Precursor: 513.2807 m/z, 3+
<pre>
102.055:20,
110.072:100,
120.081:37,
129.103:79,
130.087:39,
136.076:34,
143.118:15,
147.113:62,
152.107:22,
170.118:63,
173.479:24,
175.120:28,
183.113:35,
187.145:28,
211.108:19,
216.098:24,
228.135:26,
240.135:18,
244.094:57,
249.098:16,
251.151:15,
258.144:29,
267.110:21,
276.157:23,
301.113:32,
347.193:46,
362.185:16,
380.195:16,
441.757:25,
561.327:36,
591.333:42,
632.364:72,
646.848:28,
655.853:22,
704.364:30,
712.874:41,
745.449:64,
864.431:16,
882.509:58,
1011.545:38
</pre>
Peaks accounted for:
* 147.113 = y1
* 276.157 = y2
* 347.193 = y3
* 561.327 = y4
* 632.364 = y5
* 745.449 = y6
* 882.509 = y7
* 441.757 = y7(2+)
* 1011.545 = y8
* 591.333 = y10(2+)
* 655.853 = y11(2+)
* 712.874 = y12(2+)
* 228.135 = b2
* 129.103 = y1-H2O
* 130.087 = y1-NH3
* 258.144 = y2-H2O
* 646.848 = y11-H2O(2+)
* 704.364 = y12-NH3(2+)
* 211.108 = b2-NH3
* 216.098 = int(NE-CO)
* 244.094 = int(NE)
* 249.098 = int(EH-H2O)
* 251.151 = int(HL)
* 267.110 = int(EH)
* 301.113 = int(NEG)
* 362.185 = int(LEH-H2O)
* 380.195 = int(LEH)
* 102.055 = imm E
* 110.072 = imm H
Peptide call: INEGLEHLAK[+86.0368]AEK
Confidence in the match: probable
Modifications: hydroxyisobutyrylation on K10
Chemical formula: C67H112N18O23
Monoisotopic mass: 1536.8148 Da
Mass error: +3.6 ppm
Cleavages seen: 11 of 12
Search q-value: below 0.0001
Protein: Gamma-soluble NSF attachment protein (Napg, Q9CWZ7)
Species: Mus musculus

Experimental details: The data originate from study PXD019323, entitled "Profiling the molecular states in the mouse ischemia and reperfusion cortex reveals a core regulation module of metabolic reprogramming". Sample species: Mus musculus. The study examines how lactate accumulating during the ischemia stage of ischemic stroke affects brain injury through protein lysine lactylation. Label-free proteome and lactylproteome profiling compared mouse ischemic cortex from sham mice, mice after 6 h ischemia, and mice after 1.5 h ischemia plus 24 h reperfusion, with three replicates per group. The protease used was trypsin. Recorded with HCD fragmentation (instrument: Q Exactive Plus).